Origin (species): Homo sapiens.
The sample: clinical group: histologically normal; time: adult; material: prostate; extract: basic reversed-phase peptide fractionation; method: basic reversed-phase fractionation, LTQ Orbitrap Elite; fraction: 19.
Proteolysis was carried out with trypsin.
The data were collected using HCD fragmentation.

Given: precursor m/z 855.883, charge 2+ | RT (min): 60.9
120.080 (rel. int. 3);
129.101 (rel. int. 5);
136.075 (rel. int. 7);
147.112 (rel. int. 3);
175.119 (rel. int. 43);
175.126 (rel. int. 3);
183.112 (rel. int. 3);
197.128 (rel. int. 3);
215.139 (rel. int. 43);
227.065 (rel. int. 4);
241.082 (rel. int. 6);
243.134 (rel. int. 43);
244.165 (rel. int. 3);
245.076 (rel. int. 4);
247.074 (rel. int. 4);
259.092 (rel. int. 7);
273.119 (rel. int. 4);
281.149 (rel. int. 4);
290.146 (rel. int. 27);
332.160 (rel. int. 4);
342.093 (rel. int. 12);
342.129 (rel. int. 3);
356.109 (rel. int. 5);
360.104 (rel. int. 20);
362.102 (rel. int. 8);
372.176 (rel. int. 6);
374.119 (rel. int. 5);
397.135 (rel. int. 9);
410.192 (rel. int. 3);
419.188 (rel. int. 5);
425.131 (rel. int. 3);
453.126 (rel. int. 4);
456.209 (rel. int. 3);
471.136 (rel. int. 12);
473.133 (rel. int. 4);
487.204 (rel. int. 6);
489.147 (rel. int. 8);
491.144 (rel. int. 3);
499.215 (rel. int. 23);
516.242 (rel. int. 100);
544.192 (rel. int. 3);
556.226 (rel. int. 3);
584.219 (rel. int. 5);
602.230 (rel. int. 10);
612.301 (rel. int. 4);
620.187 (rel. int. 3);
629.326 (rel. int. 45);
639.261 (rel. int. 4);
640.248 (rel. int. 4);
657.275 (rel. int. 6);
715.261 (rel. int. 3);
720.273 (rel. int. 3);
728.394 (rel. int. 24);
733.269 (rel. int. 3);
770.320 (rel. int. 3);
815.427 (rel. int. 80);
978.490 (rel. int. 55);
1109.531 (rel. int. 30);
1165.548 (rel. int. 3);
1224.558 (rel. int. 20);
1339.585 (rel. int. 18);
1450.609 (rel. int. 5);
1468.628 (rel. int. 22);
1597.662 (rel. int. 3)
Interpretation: LEEDDMYSVLPEDR, 99%
Share of listed intensity explained: 88%
Protein match: ATP-binding cassette sub-family C member 4 (ABCC4, O15439)
Taxon: Homo sapiens
Peak labels: y1 at 175.12; y2 at 290.15; y3 at 419.19; y4 at 516.24; y5 at 629.33; y6 at 728.39; y7 at 815.43; y8 at 978.49; y9 at 1109.53; y10 at 1224.56; y11 at 1339.59; y12 at 1468.63; y13 at 1597.66; b2 at 243.13; b3 at 372.18; b4 at 487.20; b5 at 602.23; b6 at 733.27; y2-NH3 at 273.12; y4-NH3 at 499.22; y5-NH3 at 612.30; y12-H2O at 1450.61; b5-H2O at 584.22; b6-H2O at 715.26; a2 at 215.14; internal ED-H2O at 227.07; internal EE-H2O at 241.08; internal ED at 245.08; internal DM at 247.07; internal EE at 259.09; internal EDD-H2O at 342.09; internal PED at 342.13; internal EED-H2O at 356.11; internal EDD at 360.10; internal DDM at 362.10; internal EED at 374.12; internal EEDD at 489.15; internal EDDM at 491.14; imm. Y at 136.08